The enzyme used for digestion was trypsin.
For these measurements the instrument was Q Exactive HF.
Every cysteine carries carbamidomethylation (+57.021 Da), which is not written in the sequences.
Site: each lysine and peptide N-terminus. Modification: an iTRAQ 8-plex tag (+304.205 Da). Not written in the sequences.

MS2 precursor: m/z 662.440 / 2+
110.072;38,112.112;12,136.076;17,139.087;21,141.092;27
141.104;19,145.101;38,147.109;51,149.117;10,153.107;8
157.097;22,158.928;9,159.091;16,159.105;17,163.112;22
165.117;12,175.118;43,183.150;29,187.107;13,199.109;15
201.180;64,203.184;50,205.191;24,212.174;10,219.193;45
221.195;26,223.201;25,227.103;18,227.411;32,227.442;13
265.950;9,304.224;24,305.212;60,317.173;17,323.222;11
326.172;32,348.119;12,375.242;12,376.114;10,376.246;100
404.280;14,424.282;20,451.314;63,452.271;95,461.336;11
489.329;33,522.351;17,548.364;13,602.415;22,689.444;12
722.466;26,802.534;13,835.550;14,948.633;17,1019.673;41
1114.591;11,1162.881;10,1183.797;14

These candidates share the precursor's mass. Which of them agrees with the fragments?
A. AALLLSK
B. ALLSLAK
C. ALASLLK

Option: B; peptide: ALLSLAK.

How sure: secure, 98%
Annotated peaks: 451.314 [y1]; 522.351 [y2]; 722.466 [y4]; 835.550 [y5]; 948.633 [y6]; 376.246 [b1]; 489.329 [b2]; 602.415 [b3]; 689.444 [b4]; 802.534 [b5]; 461.336 [a2]; 305.212 [tag ion]